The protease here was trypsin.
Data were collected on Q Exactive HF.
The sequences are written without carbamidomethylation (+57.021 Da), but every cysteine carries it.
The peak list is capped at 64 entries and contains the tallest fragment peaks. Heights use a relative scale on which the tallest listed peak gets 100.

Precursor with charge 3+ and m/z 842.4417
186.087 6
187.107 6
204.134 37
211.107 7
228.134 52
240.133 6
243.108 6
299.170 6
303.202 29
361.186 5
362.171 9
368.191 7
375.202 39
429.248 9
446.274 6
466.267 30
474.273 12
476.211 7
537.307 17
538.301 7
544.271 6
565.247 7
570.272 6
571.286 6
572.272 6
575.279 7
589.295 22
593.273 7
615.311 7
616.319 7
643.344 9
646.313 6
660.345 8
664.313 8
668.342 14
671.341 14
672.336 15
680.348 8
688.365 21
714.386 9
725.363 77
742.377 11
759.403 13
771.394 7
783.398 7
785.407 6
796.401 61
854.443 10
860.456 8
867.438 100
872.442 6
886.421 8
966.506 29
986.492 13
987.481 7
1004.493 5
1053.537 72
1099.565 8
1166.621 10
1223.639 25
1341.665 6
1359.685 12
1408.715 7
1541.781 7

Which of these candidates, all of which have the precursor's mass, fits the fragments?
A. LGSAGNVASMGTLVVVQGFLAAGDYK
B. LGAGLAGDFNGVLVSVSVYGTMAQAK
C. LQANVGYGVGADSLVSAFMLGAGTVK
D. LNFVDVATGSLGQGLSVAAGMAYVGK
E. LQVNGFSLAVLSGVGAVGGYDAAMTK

Option: D; peptide: LNFVDVATGSLGQGLSVAAGMAYVGK. Ion matches (b and y): 0 for A, 1 for B, 0 for C, 21 for D and 0 for E.

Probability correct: 99%
Explained peaks: [(186.087, "int. GQ"), (187.107, "y2-NH3"), (204.134, "y2"), (211.107, "b2-NH3"), (228.134, "b2"), (243.108, "int. GQG"), (299.170, "int. LGQ"), (303.202, "y3"), (361.186, "int. NFV"), (362.171, "int. FVD"), (375.202, "b3"), (446.274, "a4"), (466.267, "y4"), (474.273, "b4"), (476.211, "int. NFVD"), (537.307, "y5"), (571.286, "b5-H2O"), (572.272, "b5-NH3"), (589.295, "b5"), (668.342, "y6"), (671.341, "b6-NH3"), (688.365, "b6"), (725.363, "y7"), (742.377, "b7-NH3"), (759.403, "b7"), (796.401, "y8"), (860.456, "b8"), (867.438, "y9"), (966.506, "y10"), (986.492, "b10-H2O"), (987.481, "b10-NH3"), (1053.537, "y11"), (1166.621, "y12"), (1223.639, "y13"), (1341.665, "b14-H2O"), (1359.685, "b14"), (1408.715, "y15"), (1541.781, "b16-H2O")]